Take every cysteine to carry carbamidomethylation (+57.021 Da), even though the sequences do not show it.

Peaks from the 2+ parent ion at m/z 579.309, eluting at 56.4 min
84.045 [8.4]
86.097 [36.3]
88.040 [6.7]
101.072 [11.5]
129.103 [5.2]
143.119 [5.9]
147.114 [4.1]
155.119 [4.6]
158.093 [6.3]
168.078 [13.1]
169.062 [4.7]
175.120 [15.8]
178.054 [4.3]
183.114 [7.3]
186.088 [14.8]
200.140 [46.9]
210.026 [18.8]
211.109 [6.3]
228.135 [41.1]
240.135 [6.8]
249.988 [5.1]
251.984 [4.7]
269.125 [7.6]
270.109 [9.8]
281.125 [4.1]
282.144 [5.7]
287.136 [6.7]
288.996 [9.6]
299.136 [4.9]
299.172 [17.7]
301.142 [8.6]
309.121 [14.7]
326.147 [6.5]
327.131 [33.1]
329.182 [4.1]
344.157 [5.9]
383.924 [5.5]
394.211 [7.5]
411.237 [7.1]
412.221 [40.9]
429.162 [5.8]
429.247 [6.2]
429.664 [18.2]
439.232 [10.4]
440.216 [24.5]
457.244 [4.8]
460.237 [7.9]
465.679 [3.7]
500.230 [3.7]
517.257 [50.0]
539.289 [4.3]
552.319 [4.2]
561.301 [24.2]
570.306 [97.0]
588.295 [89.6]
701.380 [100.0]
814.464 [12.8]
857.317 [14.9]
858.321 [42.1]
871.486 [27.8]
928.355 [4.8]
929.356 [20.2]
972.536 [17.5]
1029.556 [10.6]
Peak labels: y1+ +R 175.120; y4+ +GPM 460.237; y5+ +G 517.257; y6+ +A 588.295; y7+ +I 701.380; y8+ +I 814.464; y9+ +G 871.486; y10+ +T 972.536; y11+ +G 1029.556; b2+ +QG 186.088; b3+ +T 287.136; b4+ +G 344.157; b5+ +I 457.244; y5-NH3+ 500.230; b2-H2O+ 168.078; b2-NH3+ 169.062; b3-H2O+ 269.125; b3-NH3+ 270.109; b4-H2O+ 326.147; b4-NH3+ 327.131; b5-H2O+ 439.232; b5-NH3+ 440.216; b6-H2O+ 552.319; a1+ 101.072; a2+ 158.093; a5+ 429.247; precursor-H2O++ 570.306; IAGG internal 299.172; GTGI internal 329.182; Q-NH3 immonium 84.045; L/I immonium 86.097
Sequence: QGTGIIAGGPMR (confidence 99%)
Modified residues: none; Formula: C48H84N16O15S; Order not shown by the fragments: G9-M11

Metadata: Cleaved with trypsin. These spectra were measured on Q Exactive.